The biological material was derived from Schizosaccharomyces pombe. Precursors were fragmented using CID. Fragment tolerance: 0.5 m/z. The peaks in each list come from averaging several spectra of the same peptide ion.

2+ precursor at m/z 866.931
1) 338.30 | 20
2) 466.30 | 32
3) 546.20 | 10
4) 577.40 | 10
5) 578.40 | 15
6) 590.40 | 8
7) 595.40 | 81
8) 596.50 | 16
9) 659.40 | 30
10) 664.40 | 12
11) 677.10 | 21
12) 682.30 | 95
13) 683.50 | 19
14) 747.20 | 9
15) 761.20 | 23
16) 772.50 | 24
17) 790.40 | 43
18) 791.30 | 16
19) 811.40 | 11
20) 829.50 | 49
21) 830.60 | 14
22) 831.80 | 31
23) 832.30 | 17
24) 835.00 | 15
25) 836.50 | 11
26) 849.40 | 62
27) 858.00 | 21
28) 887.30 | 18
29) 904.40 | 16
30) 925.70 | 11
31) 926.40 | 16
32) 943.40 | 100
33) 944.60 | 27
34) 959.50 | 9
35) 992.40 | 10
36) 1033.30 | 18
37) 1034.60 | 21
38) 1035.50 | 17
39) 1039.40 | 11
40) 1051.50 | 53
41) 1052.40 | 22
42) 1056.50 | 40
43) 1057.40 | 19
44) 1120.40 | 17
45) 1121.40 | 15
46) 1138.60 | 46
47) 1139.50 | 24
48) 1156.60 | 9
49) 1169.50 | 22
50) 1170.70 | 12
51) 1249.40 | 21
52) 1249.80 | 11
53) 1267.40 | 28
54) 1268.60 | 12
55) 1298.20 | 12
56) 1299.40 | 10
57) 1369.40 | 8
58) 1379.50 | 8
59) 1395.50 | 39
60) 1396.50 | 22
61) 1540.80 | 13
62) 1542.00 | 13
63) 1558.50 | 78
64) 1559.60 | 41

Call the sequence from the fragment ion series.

A precursor at m/z 866.931 with charge 2+ means a neutral mass of 1731.847 Da.

The y series is read from the C-terminus and starts from water plus a proton (19.018):
y2 338.30: +319.28 = a gap consistent with R + Y
y3 466.30: +128.00 = K/Q
y4 595.40: +129.10 = E
y5 682.30: +86.90 = S
y6 829.50: +147.20 = F
y7 943.40: +113.90 = N
y8 1056.50: +113.10 = L/I
y9 1169.50: +113.00 = L/I
y11 1369.40: +199.90 = a gap consistent with A + E, or C + P, or L/I + S, or T + V
Remainder from the last y ion to MH+: 363.45 = a gap, not read here

b series read N-terminus first; origin at a proton (1.007):
b 790.40: +789.39 = a gap, not read here
b 904.40: +114.00 = N
b 1051.50: +147.10 = F
b 1138.60: +87.10 = S
b 1267.40: +128.80 = E
b 1395.50: +128.10 = K/Q
b 1558.50: +163.00 = Y
From the last b ion to the whole peptide (MH+ - H2O): 156.34 = R

What the steps support is [363.45 Da][199.90 Da]LLNFSE(K/Q)YR; they leave the rest open. Each L may be isoleucine.

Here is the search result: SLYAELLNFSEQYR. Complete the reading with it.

SLY accounts for the 363.45 gap (calc. 363.179).
AE accounts for the 199.90 gap (calc. 200.080).
Its calculated mass is 1731.847 Da, and the precursor gives 1731.847.

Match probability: 99%
Peak annotations: 338.30 y(2), 466.30 y(3), 595.40 y(4), 682.30 y(5), 829.50 y(6), 943.40 y(7), 1056.50 y(8), 1169.50 y(9), 1369.40 y(11), 790.40 b(7), 904.40 b(8), 1051.50 b(9), 1138.60 b(10), 1267.40 b(11), 1395.50 b(12), 1558.50 b(13), 811.40 y(6)-18, 926.40 y(7)-17, 1039.40 y(8)-17, 546.20 b(5)-18, 659.40 b(6)-18, 772.50 b(7)-18, 887.30 b(8)-17, 1034.60 b(9)-17, 1120.40 b(10)-18, 1540.80 b(13)-18, 858.00 prec-18(2+), 596.50 y(4) 13C, 791.30 b(7) 13C, 830.60 y(6) 13C, 944.60 y(7) 13C, 1035.50 b(9)-17 13C, 1052.40 b(9) 13C, 1057.40 y(8) 13C, 1121.40 b(10)-18 13C, 1139.50 b(10) 13C, 1170.70 y(9) 13C, 1268.60 b(11) 13C, 1396.50 b(12) 13C, 1542.00 b(13)-18 13C, 1559.60 b(13) 13C